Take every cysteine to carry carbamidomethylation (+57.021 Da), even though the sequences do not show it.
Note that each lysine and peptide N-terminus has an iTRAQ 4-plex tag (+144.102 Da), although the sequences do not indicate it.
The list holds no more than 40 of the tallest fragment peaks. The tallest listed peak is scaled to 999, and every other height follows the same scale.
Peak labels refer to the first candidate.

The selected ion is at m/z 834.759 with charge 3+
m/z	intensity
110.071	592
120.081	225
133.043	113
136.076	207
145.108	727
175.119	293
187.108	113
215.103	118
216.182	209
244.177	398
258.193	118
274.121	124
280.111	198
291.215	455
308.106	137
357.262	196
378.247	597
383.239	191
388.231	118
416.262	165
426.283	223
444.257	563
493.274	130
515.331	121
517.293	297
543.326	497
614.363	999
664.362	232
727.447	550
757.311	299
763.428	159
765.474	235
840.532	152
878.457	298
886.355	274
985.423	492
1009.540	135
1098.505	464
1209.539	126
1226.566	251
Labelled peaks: 175.119 y(1), 757.311 y(5), 886.355 y(6), 985.423 y(7), 1098.505 y(8), 1226.566 y(9), 258.193 b(1), 444.257 b(3), 543.326 b(4), 614.363 b(5), 727.447 b(6), 840.532 b(7), 1209.539 y(9)-NH3, 416.262 a(3), 515.331 a(4), 110.071 Imm-H, 133.043 Imm-C(cam), 136.076 Imm-Y, 145.108 cleaved tag
Peptide: LGEVALLQGNHQIVEMCYQR, probability 99%
Mods: only the fixed ones; Calculated monoisotopic mass: 2501.2641 Da; Matched intensity: 59%; Cleavages seen: 12 of 19; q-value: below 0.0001; From protein: Coatomer subunit alpha (Copa, Q8CIE6); Organism: Mus musculus; Observed mass: 2501.255 Da

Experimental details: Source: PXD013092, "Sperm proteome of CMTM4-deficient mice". Species of origin: Mus musculus. Digestion of the proteins employed trypsin. Spectra were acquired on Q Exactive.